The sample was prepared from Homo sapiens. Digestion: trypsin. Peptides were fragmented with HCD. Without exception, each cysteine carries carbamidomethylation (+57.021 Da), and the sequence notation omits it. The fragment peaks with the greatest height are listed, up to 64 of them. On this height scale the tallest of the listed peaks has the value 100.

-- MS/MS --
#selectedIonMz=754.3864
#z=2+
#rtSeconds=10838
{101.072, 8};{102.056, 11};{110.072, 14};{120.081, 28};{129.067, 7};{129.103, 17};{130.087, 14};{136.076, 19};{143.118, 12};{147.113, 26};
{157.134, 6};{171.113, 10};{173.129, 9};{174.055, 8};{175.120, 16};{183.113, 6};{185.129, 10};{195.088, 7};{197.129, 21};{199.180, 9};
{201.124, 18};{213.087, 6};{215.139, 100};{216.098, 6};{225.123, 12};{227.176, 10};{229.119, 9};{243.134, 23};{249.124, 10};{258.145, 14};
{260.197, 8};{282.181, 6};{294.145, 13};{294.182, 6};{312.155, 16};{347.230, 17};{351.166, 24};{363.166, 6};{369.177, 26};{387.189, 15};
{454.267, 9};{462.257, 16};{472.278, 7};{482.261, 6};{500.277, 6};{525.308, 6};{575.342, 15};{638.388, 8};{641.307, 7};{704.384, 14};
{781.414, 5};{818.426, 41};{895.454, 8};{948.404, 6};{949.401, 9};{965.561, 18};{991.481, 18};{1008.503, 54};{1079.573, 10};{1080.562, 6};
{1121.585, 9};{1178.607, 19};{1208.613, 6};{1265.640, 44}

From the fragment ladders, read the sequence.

The precursor ion (m/z 754.3864, charge 2+) has a neutral mass of 1506.758 Da.

Reading from the C-terminal end, the y series starts at water plus a proton (19.018):
y1 147.113: +128.095 = K
y2 260.197: +113.084 = L/I
y3 347.230: +87.033 = S
y4 462.257: +115.027 = D
y5 575.342: +113.085 = L/I
y6 704.384: +129.042 = E
y7 818.426: +114.042 = N
y8 1008.503: +190.077 = W(+3.99)
y9 1121.585: +113.082 = L/I
y10 1178.607: +57.022 = G
y11 1265.640: +87.033 = S
Gap between the last y ion and the whole peptide (MH+): 242.13 = a gap (could be E + L/I, or K + N, in either order)

b ions, from the N-terminus, starting at a proton (1.007):
b2 243.134: +242.127 = a gap (could be E + L/I, or K + N, in either order)
b4 387.189: +144.055 = a gap (could be G + S, in either order)
b5 500.277: +113.088 = L/I

Together the steps give (242.127 Da)SGLW[Trp->Kynurenin]NELDSLK, with each open stretch written as its mass. L is written for L/I.

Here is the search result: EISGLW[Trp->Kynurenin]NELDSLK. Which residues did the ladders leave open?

EI accounts for the 242.127 gap (calc. 242.127).
Whole peptide: calculated 1506.757 Da, measured 1506.758.

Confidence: 0.90
Assignments: 147.113 [y1], 260.197 [y2], 347.230 [y3], 462.257 [y4], 575.342 [y5], 704.384 [y6], 818.426 [y7], 1008.503 [y8], 1121.585 [y9], 1178.607 [y10], 1265.640 [y11], 243.134 [b2], 387.189 [b4], 500.277 [b5], 129.103 [y1-H2O], 130.087 [y1-NH3], 991.481 [y8-NH3], 225.123 [b2-H2O], 312.155 [b3-H2O], 369.177 [b4-H2O], 482.261 [b5-H2O], 102.056 [a1], 215.139 [a2], 472.278 [a5], 143.118 [int. GL-CO], 171.113 [int. GL], 173.129 [int. IS-CO], 183.113 [int. IS-H2O], 201.124 [int. IS], 229.119 [int. LD], 258.145 [int. ISG]